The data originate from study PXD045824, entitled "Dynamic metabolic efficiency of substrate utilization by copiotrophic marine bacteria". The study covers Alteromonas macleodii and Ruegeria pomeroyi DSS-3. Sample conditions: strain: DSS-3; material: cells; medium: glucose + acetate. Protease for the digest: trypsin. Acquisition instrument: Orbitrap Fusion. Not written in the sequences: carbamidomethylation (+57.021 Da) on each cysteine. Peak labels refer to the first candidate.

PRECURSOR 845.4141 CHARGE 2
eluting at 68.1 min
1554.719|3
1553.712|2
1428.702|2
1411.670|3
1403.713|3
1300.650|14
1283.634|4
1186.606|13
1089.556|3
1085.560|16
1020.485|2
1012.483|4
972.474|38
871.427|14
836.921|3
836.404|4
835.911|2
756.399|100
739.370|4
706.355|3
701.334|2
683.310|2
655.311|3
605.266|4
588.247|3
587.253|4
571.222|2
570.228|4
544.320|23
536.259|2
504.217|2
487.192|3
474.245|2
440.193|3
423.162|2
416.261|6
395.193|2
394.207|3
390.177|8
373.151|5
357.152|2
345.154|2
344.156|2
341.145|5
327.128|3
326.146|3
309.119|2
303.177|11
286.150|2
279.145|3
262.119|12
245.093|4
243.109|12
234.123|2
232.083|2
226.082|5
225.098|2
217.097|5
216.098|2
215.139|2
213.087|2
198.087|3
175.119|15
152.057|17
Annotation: 756.399 is y6, 972.474 is y8, 544.320 is y4, 1085.560 is y9, 175.119 is y1, 1300.650 is y11, 871.427 is y7, 1186.606 is y10, 262.119 is b2, 243.109 is internal NQ, 303.177 is y2, 390.177 is b3, 416.261 is y3, 341.145 is internal PDQ, 373.151 is b3-NH3, 836.404 is p-H2O++, 245.093 is b2-NH3, 605.266 is b5, 587.253 is b5-H2O, 739.370 is y6-NH3, 326.146 is internal QNT-H2O, 588.247 is b5-NH3, 487.192 is b4-NH3, 1411.670 is y12-NH3, 198.087 is internal NT-H2O, 357.152 is internal NQN, 215.139 is internal TI, 344.156 is internal QNT, 504.217 is b4, 216.098 is internal NT, 213.087 is internal DP, 286.150 is y2-NH3, 1428.702 is y12, 234.123 is a2
Hits:
#1 FNQNTITDPDQIQR [firm]
Chemical formula: C71H112N22O26
Calculated monoisotopic mass: 1688.8118 Da
Error: +1.1 ppm
Cleavages seen: 11 of 13
Organism: Ruegeria pomeroyi